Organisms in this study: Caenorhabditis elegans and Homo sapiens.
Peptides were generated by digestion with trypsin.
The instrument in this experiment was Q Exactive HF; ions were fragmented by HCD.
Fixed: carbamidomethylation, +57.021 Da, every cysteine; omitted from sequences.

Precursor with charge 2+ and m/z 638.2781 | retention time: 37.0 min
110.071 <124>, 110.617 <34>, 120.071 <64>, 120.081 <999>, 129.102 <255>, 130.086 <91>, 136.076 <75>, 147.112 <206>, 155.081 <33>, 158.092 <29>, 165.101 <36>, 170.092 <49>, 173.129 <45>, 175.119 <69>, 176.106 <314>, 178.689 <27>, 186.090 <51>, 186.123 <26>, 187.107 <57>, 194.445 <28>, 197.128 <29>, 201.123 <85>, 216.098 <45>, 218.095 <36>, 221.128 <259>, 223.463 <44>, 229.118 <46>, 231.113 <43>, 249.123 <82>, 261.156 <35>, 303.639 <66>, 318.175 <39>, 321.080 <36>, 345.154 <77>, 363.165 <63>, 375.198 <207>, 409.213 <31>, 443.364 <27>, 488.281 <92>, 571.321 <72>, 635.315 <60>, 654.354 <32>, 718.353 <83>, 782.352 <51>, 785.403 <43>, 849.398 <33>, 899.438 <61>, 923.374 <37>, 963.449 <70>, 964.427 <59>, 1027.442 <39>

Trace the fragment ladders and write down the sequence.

The precursor is at m/z 638.2781, its charge is 2+, and its neutral mass is 1274.542 Da.

y series, C-terminal end first, starting from the mass of water plus a proton (19.018):
y1 147.112: +128.094 = K
y2 261.156: +114.044 = N
y3 318.175: +57.019 = G
y4 375.198: +57.023 = G
y5 488.281: +113.083 = L/I
y6 635.315: +147.034 = M(+15.99)
y7 782.352: +147.037 = M(+15.99)
y9 1027.442: +245.090 = a gap that may be M + N (this step gives no order)
Step from the last y ion to MH+: 248.11 = a gap that may be F + T (this step gives no order)

Stepping through the b ions from the N-terminus, beginning from a proton (1.007):
b2 249.123: +248.116 = a gap that may be F + T (this step gives no order)
b3 363.165: +114.042 = N

Given the precursor mass, the b ion at 363.165 and the y ion at 782.352 break bonds that are 131.04 apart: M

Partial sequence: {248.116}NMM(ox)M(ox)LGGNK. L stands for leucine or isoleucine, which have the same mass.

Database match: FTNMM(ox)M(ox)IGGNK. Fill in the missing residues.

FT weighs 248.116, for the gap of 248.116.
The whole peptide comes to 1274.546 Da, against 1274.542 measured.

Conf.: probable, 95%
Assignments: 147.112: y1 | 261.156: y2 | 318.175: y3 | 375.198: y4 | 488.281: y5 | 635.315: y6 | 782.352: y7 | 1027.442: y9 | 249.123: b2 | 363.165: b3 | 129.102: y1-H2O | 130.086: y1-NH3 | 571.321: y6-CH4SO | 718.353: y7-CH4SO | 849.398: y8-CH4SO | 231.113: b2-H2O | 345.154: b3-H2O | 221.128: a2 | 216.098: internal TN | 120.081: Imm-F